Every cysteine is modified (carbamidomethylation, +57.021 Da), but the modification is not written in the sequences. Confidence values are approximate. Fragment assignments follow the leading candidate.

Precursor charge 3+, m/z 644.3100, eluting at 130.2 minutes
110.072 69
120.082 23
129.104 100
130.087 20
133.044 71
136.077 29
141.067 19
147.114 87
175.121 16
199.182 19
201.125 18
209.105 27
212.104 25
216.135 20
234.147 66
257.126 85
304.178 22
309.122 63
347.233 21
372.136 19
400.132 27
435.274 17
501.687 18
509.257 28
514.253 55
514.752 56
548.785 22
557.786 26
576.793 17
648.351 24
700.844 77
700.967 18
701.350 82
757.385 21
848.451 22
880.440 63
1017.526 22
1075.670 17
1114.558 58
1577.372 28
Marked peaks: y1 147.114; y2 234.147; y3 347.233; y8 880.440; y9 1017.526; y9^2+ 509.257; y10 1114.558; y10^2+ 557.786; y14^2+ 700.844; y15^2+ 757.385; y1-H2O 129.104; y1-NH3 130.087; y2-H2O 216.135; y10-H2O^2+ 548.785; b4-H2O 400.132; int. LS 201.125; Imm-H 110.072; Imm-F 120.082; Imm-C(cam) 133.044; y14^2+ iso1 701.350
Proposed peptide: EGACLGASAPHGFAEELSK [0.90]
Modifications: only the fixed ones | Elemental formula: C82H127N23O29S | Calculated mass: 1929.8891 Da | Error: +9.9 ppm | Matched intensity: 61% | Protein match: Plexin-A3 (PLXNA3, P51805)

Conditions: In terms of species, the sample is from Homo sapiens. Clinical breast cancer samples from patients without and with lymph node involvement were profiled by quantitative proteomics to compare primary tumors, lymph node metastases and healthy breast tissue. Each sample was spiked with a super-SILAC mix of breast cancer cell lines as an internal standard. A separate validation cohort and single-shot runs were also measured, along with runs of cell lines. Sample details: material: cell line. Digest: trypsin. Frag. method: HCD.